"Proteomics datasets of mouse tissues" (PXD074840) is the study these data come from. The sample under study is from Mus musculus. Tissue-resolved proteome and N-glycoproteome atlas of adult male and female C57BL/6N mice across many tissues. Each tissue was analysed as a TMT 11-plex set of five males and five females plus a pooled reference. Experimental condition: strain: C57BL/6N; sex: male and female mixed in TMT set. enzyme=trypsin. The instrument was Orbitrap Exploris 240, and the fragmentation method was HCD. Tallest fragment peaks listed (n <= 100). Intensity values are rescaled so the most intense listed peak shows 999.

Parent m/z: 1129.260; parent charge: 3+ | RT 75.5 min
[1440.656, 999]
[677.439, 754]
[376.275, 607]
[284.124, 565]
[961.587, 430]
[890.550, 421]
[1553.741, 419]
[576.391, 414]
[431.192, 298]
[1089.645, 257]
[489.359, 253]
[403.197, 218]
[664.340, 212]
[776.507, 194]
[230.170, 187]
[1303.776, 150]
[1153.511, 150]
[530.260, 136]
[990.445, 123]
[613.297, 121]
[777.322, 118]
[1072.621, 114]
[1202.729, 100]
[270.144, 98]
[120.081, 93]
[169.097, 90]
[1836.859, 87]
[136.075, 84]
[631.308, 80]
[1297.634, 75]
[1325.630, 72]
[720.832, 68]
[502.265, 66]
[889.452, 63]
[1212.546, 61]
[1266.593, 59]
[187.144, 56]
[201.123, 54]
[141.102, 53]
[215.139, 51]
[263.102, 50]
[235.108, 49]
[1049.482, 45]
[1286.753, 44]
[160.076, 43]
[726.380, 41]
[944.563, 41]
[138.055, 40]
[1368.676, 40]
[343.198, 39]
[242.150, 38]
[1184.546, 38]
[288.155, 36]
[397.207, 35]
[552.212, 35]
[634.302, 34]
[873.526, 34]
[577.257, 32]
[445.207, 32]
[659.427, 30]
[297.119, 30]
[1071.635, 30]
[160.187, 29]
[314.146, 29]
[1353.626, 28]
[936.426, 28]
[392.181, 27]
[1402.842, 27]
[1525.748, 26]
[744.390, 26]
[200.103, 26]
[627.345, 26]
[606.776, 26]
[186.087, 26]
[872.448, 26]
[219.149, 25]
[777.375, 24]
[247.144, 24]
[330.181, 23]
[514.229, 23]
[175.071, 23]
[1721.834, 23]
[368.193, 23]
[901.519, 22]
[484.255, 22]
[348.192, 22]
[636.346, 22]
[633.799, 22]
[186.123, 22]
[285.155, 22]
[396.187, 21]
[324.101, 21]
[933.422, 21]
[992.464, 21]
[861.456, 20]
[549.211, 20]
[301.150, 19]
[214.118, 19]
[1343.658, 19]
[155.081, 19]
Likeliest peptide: SSIYGRPGAC[+57.0215]YIDIPADFVTLQANVTSIK[+229.1629] [almost certain]
Matched intensity: 85% | Cleavages seen: 22 of 28 | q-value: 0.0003 | Protein: 2-hydroxyacyl-CoA lyase 1 (Hacl1, Q9QXE0) | Precursor neutral mass: 3384.758 Da | Order not shown by the fragments: Y4-R6, P7-A9, P15-A16
Labelled peaks:
imm. F	120.08
imm. Y	136.08
PA-CO internal	141.10
PG internal	155.08
PA internal	169.10
b2	175.07
AN internal	186.09
NV-CO internal	186.12
TL-CO internal	187.14
QA internal	200.10
SI internal	201.12
NV internal	214.12
TL internal	215.14
FV-CO internal	219.15
cleaved tag	230.17
DF-CO internal	235.11
LQ internal	242.15
FV internal	247.14
DF internal	263.10
b3-H2O	270.14
PAD internal	284.12
ANV internal	285.16
b3	288.16
QAN internal	314.15
C[+57.0215]Y internal	324.10
FVT-H2O internal	330.18
TLQ internal	343.20
FVT internal	348.19
y1	376.28
YID internal	392.18
DIPA internal	397.21
PADF internal	431.19
y2	489.36
PADFV internal	530.26
PGAC[+57.0215]Y internal	549.21
C[+57.0215]YID internal	552.21
y3	576.39
b11++	606.78
PADFVT internal	631.31
a6	636.35
y4-H2O	659.43
b6	664.34
y4	677.44
b13++	720.83
y5	776.51
b14++	777.38
a9	861.46
y6-NH3	873.53
b9	889.45
y6	890.55
y7-NH3	944.56
y7	961.59
b18++	992.46
b10	1049.48
y8-H2O	1071.64
y8-NH3	1072.62
y8	1089.65
a11	1184.55
y9	1202.73
b11	1212.55
y10-NH3	1286.75
a12	1297.63
y10	1303.78
b12	1325.63
y11	1402.84
b13	1440.66
a14	1525.75
b14	1553.74
b16	1721.83
b17	1836.86